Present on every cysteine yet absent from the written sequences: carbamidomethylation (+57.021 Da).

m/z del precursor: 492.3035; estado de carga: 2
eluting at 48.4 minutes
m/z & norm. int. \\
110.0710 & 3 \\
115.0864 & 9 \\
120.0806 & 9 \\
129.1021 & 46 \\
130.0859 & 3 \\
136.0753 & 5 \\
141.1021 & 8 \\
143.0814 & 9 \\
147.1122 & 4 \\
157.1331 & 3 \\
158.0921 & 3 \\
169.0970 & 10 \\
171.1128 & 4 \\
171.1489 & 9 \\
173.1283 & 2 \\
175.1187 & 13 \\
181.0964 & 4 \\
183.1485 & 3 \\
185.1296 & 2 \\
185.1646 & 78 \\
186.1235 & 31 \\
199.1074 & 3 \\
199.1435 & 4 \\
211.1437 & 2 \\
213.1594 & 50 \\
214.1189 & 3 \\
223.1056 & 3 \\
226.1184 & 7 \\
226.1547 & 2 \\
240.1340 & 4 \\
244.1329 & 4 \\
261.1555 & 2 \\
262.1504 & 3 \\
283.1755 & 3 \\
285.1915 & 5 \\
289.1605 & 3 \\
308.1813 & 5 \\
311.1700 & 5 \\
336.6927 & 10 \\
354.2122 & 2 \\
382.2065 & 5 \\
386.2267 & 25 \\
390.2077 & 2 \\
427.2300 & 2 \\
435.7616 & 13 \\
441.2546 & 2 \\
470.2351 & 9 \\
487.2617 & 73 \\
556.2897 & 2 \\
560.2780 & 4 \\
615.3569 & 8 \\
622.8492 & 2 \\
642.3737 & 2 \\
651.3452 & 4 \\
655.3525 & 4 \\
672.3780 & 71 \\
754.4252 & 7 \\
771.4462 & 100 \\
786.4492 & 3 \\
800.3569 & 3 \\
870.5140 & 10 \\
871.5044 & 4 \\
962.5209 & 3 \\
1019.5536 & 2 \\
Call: IVVGKPQSR (0.99)
PTMs: none
Molecular formula: C43H78N14O12
Theoretical neutral mass: 982.5924 Da
Mass error: +0.1 ppm
Share of listed intensity explained: 75%
Backbone bonds with an ion: 8 of 8
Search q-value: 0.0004
Protein match: Glutamate and aspartate transporter subunit periplasmic-binding component of ABC superfamily (gltI, Q1LRE1)
Protein's organism: Cupriavidus metallidurans
Peptide ends: one end was not made by the enzyme
Residues the ladder does not order: none
Peak annotations: 771.4462 y7 | 185.1646 a2 | 487.2617 y4 | 672.3780 y6 | 213.1594 b2 | 186.1235 internal GK | 386.2267 y7++ | 175.1187 y1 | 435.7616 y8++ | 870.5140 y8 | 336.6927 y6++ | 171.1489 internal VV-CO | 470.2351 y4-NH3 | 615.3569 y5 | 226.1184 internal PQ | 754.4252 y7-NH3 | 308.1813 y5++ | 285.1915 internal VGK | 199.1435 internal VV | 655.3525 y6-NH3 | 244.1329 y4++ | 158.0921 y1-NH3 | 283.1755 internal GKP | 262.1504 y2 | 226.1547 internal KP | 390.2077 y3 | 354.2122 internal KPQ

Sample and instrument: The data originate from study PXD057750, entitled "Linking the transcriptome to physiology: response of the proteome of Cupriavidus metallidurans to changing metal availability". The sample under study is from Cupriavidus metallidurans CH34. Protease used: trypsin. Mass spectrometer: Orbitrap Exploris 480. Fragmentation method: HCD.